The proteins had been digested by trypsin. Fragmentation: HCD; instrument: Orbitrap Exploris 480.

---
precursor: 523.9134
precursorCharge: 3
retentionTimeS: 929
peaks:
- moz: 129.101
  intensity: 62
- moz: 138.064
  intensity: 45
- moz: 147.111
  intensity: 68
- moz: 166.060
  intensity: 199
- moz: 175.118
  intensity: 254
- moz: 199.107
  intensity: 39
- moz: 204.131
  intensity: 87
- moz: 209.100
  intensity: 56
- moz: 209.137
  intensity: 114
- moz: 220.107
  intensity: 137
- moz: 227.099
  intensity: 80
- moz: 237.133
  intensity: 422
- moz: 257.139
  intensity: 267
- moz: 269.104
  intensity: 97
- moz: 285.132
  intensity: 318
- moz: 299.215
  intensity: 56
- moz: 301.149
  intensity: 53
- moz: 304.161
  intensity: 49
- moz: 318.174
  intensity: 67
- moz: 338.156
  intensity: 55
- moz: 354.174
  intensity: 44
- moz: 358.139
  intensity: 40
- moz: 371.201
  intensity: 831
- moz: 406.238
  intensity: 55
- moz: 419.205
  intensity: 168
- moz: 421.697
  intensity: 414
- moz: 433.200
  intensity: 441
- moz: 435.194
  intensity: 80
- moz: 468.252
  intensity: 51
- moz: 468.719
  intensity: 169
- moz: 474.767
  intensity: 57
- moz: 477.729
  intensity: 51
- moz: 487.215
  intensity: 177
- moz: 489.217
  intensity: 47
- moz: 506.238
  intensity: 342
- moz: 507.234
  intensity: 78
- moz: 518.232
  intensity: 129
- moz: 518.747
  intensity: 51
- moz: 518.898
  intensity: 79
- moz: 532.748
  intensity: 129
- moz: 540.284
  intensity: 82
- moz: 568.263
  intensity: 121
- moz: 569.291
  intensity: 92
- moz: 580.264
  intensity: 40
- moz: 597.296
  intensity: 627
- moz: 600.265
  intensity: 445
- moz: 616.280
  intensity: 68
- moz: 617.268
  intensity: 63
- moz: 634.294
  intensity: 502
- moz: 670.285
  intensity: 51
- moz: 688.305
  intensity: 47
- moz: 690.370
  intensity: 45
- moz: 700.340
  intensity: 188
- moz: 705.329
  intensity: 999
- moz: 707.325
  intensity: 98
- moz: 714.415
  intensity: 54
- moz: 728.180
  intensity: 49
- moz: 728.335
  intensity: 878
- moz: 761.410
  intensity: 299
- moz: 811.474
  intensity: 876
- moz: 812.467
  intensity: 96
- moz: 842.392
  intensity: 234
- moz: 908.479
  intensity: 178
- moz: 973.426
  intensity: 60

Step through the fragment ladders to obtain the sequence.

The precursor ion (m/z 523.9134, charge 3+) has a neutral mass of 1568.718 Da.

The y series goes from the C-terminus, and its starting value is water plus a proton (19.018):
y1 175.118: +156.100 = R
y2 304.161: +129.043 = E
y3 435.194: +131.033 = M
y4 506.238: +71.044 = A
y5 634.294: +128.056 = Q
y6 705.329: +71.035 = A
y7 842.392: +137.063 = H
y8 973.426: +131.034 = M
From the last y ion to the intact peptide (MH+): 596.30 = an unresolved gap

The b series goes from the N-terminus, and its starting value is a proton (1.007):
b? 371.201: +370.194 = an unresolved gap
b? 468.252: +97.051 = P
b? 597.296: +129.044 = E
b? 728.335: +131.039 = M

So far the sequence reads [370.194]PEMHAQAMER, with masses in place of the unread parts.

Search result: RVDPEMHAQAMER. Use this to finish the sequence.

370.194 Da is RVD, whose residues add up to 370.196.
Total: 1568.719 Da calculated, 1568.718 Da from the precursor.

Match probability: 99%
Ion assignments: 175.118: y1; 199.107: internal PE-CO; 209.100: y3-H2O++; 227.099: internal PE; 269.104: internal MH; 304.161: y2; 354.174: b3-NH3; 358.139: internal PEM; 371.201: b3; 421.697: y7++; 433.200: b7++; 435.194: y3; 468.252: b4; 468.719: b8++; 487.215: y8++; 506.238: y4; 518.232: parent-NH3+++; 532.748: b9++; 568.263: b10++; 580.264: b5-NH3; 597.296: b5; 600.265: y10++; 616.280: y5-H2O; 617.268: y5-NH3; 634.294: y5; 688.305: y6-NH3; 700.340: a6; 705.329: y6; 728.335: b6; 842.392: y7; 973.426: y8